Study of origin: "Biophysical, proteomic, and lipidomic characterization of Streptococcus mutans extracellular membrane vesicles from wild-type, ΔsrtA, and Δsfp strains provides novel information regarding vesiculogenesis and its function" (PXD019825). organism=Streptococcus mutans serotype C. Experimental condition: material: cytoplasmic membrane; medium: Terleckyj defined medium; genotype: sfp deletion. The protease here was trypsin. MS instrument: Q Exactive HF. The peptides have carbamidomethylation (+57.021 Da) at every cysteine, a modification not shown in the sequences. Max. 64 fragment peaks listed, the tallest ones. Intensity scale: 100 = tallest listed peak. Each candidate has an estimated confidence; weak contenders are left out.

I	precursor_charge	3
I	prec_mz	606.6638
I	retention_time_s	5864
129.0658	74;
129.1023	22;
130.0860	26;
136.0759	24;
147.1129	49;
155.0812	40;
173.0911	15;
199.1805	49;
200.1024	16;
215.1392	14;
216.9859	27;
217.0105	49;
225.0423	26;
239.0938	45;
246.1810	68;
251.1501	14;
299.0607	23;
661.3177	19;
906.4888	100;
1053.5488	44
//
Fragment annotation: {"147.11": "y1", "246.18": "y2", "906.49": "y8", "1053.55": "y9", "129.07": "b2", "200.10": "b3", "129.10": "y1-H2O", "130.09": "y1-NH3", "155.08": "AT-H2O internal", "173.09": "AT internal", "215.14": "TL internal", "251.15": "LH internal", "661.32": "PSFTID internal"}
Peptide candidates:
* GAATTLLHFPSFTIDVK 90%
Modified residues: none
Chemical formula: C85H132N20O24
Calculated monoisotopic mass: 1816.9723 Da
Precursor mass error: -1.5 ppm
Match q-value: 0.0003
From protein: Primosomal protein DnaI (dnaI, A0AAX1K212)
Location: 180-196
Species: Streptococcus mutans
Neutral mass: 1816.970 Da
Residues whose order the peaks leave open: G1-A2, T4-H8, P10-D15